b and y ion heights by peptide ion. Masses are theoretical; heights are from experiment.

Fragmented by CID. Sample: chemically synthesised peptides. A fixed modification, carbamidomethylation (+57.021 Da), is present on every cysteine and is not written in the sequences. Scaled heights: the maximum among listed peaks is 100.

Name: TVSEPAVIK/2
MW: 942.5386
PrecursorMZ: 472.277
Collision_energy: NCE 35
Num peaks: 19
147.113 1 y(1)+
201.123 30 b(2)+
260.197 1 y(2)+
264.181 1 y(5)++
288.155 1 b(3)+
328.703 1 y(6)++
359.265 1 y(3)+
372.219 2 y(7)++
417.198 2 b(4)+
421.753 1 y(8)++
430.302 1 y(4)+
514.251 1 b(5)+
527.355 7 y(5)+
585.288 1 b(6)+
656.398 3 y(6)+
684.356 1 b(7)+
743.430 100 y(7)+
797.440 1 b(8)+
842.498 1 y(8)+

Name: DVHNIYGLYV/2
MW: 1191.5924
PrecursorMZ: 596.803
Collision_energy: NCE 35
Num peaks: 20
215.103 1 b(2)+
281.150 40 y(2)+
352.162 2 b(3)+
394.234 3 y(3)+
400.190 1 b(7)++
451.255 7 y(4)+
456.732 8 b(8)++
466.204 2 b(4)+
538.264 100 b(9)++
539.290 2 y(9)++
579.289 21 b(5)+
614.318 6 y(5)+
727.403 1 y(6)+
742.352 9 b(6)+
799.373 3 b(7)+
841.445 1 y(7)+
912.457 75 b(8)+
978.504 1 y(8)+
1075.521 8 b(9)+
1077.573 1 y(9)+

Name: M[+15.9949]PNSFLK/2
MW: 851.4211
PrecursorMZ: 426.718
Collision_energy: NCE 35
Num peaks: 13
147.113 66 y(1)+
245.095 34 b(2)+
247.652 2 y(4)++
260.197 49 y(2)+
353.200 24 y(6)++
359.138 44 b(3)+
407.265 14 y(3)+
446.170 6 b(4)+
494.297 25 y(4)+
593.239 11 b(5)+
608.340 86 y(5)+
705.393 100 y(6)+
706.323 72 b(6)+